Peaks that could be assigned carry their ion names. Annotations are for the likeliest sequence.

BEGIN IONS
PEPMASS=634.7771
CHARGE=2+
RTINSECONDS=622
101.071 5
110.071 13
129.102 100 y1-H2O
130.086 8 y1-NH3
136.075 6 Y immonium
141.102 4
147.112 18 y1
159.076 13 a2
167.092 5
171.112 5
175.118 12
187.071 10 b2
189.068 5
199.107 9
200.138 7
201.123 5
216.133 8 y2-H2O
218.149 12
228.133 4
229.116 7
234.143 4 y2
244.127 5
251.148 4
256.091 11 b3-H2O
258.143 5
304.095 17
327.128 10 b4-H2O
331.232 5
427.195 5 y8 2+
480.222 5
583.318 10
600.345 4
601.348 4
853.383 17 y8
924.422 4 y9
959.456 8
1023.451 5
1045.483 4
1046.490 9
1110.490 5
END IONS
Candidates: {"DASAAPAC[+57.0215]GYASK": "90%"}
Modifications: carbamidomethylation on C8; Molecular formula: C52H81N15O20S; Error: -8.4 ppm; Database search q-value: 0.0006; Residues whose order the peaks leave open: D1-A2, S3-A4, P6-A11

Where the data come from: Proteolysis: trypsin. Instrument: Q Exactive HF; fragmentation: HCD.